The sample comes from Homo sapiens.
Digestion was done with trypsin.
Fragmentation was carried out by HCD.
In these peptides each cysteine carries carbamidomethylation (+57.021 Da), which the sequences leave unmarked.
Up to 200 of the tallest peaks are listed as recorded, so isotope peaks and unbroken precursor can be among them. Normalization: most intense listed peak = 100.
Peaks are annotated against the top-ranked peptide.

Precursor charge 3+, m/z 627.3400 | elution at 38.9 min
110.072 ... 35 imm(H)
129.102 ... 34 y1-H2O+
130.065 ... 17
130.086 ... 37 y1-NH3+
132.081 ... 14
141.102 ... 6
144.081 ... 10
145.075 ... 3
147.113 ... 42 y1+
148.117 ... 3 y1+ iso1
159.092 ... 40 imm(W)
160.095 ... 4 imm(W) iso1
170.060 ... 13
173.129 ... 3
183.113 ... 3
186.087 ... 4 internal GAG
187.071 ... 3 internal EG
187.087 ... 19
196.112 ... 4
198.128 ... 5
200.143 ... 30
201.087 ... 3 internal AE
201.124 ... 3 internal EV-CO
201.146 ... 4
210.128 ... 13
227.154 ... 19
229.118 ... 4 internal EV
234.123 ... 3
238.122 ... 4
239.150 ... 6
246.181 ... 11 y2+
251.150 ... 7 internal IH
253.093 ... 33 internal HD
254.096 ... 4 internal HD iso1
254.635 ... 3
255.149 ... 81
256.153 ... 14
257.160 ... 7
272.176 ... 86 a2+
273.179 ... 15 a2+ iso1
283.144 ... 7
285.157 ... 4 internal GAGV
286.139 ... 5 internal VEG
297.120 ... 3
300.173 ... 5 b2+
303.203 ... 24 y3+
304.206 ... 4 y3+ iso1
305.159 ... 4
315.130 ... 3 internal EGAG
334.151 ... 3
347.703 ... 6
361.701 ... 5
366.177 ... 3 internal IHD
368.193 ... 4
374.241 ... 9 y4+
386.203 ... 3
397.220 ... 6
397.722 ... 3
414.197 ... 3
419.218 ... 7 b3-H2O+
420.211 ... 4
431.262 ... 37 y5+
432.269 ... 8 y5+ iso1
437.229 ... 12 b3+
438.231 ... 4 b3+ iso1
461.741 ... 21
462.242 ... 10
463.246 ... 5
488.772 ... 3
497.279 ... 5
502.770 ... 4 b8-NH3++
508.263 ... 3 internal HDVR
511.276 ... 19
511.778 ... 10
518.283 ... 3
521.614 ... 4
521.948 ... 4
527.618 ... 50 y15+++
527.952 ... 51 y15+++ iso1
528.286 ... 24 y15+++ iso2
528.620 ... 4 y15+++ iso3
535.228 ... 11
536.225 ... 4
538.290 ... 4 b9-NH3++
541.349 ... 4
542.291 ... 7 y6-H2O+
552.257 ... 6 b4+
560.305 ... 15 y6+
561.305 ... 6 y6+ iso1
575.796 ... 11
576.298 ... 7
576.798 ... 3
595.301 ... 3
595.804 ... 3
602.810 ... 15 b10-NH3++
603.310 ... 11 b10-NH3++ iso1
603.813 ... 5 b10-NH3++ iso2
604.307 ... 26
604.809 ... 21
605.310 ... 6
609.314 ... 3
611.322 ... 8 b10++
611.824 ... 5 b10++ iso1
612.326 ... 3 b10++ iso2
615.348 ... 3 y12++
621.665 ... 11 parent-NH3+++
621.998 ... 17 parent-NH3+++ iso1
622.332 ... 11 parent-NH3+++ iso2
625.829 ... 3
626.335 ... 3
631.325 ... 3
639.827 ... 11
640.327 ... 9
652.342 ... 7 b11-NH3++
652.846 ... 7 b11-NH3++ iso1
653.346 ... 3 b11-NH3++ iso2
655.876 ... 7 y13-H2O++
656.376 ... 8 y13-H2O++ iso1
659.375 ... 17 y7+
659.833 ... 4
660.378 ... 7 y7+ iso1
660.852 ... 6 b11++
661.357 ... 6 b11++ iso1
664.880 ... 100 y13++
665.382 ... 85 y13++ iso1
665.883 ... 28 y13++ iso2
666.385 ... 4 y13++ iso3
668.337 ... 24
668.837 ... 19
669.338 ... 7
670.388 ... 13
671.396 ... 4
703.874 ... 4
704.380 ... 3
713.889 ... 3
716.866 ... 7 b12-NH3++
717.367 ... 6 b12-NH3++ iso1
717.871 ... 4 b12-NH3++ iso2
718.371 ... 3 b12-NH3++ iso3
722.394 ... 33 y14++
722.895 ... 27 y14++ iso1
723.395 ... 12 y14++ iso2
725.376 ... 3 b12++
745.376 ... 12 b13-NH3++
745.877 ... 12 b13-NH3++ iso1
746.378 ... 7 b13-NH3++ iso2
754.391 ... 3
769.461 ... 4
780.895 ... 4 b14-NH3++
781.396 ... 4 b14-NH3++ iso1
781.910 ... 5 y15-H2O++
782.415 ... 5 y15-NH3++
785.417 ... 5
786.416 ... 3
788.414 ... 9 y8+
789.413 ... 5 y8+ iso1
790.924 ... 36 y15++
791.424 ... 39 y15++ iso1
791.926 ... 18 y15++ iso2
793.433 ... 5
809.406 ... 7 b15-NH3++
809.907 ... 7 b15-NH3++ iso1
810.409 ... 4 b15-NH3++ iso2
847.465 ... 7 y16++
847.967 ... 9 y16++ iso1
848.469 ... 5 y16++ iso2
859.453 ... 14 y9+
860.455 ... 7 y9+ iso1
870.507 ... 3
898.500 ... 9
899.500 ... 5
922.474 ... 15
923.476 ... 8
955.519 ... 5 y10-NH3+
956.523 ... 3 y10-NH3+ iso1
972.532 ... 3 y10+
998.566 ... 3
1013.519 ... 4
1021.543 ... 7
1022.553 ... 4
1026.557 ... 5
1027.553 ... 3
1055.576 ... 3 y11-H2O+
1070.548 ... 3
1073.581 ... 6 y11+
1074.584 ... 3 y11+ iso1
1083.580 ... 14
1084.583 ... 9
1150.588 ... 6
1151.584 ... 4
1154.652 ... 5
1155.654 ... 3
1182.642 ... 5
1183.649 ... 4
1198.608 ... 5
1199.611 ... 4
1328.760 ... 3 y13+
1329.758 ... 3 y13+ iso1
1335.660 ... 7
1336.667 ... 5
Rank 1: WIHDVRTIAEVEGAGVK
Chance of being right: 99%
PTMs: none
Chemical formula: C84H134N24O25
Matched intensity: 64%
Bonds covered: 16 of 16